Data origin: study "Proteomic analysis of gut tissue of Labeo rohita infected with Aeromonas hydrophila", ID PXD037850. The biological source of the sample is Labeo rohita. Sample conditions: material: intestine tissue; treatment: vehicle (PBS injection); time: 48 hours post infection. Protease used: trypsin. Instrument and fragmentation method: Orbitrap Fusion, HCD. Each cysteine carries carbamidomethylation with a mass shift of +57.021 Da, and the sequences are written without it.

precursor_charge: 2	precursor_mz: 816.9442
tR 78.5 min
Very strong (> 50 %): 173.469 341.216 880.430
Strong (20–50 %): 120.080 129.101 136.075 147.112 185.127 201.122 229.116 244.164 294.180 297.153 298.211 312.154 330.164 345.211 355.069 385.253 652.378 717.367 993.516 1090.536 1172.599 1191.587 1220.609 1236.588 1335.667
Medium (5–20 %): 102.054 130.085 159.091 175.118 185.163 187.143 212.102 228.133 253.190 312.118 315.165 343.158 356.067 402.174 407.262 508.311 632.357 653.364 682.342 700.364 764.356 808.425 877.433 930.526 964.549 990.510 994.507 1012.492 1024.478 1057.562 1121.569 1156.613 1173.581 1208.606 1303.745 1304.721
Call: LAIVDQLYGM(+15.99)QPLR
How sure: 99%
Mods: oxidation on M10
Theoretical neutral mass: 1631.8705 Da
Precursor error: +2.0 ppm
Matched intensity: 27%
Cleavages seen: 9 of 13
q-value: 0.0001
Neutral mass: 1631.874 Da
Order not shown by the fragments: L1-A2, G9-Q11, P12-L13
Peaks accounted for: y1 175.118; y3 385.253; y6 717.367; y7 880.430; y8 993.516; y9 1121.569; y10 1236.588; y11 1335.667; b2 185.127; b3 298.211; y10-CH4SO 1172.599; p-NH3²⁺ 808.425; int VDQ 343.158; Y immonium 136.075